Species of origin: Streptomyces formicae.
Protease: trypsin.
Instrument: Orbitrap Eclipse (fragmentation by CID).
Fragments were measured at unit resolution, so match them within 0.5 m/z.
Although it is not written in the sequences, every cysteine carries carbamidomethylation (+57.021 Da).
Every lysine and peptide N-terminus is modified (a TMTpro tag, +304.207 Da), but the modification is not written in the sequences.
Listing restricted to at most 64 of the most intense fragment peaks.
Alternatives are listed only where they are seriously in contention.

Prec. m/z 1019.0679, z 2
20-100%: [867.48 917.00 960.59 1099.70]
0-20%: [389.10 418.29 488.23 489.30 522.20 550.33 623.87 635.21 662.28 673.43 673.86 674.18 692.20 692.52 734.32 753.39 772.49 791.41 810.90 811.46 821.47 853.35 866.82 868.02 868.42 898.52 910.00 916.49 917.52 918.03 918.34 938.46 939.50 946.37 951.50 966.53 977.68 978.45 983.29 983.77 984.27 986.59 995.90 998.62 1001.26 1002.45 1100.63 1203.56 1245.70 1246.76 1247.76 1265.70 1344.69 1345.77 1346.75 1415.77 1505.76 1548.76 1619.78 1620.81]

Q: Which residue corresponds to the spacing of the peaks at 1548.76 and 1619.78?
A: The separation is 71.02, consistent with alanine (A) at residue mass 71.04.

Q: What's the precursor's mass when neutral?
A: The calculation (m/z − 1.00728) × 2 returns 2036.121 Da.

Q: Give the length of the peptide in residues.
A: A total of 16 residues.

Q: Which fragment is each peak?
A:
692.20: y6
791.41: y7
938.46: y8
1548.76: y14
1619.78: y15
418.29: b1
489.30: b2
986.59: b7
1099.70: b8
1246.76: b9
1345.77: b10
1505.76: b11
1620.81: b12
939.50: y8 iso1
1100.63: b8 iso1
1247.76: b9 iso1
1346.75: b10 iso1

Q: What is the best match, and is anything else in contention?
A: IAPGETLIFVCDLVSV
Posterior probability: 99%

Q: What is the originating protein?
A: Peptidyl-prolyl cis-trans isomerase (KY5_1440c, A0A291Q4K1), residues 109 to 124.

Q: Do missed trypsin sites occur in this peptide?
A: No missed cleavages.

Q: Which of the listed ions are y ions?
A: y6, y7, y8, y14 and y15.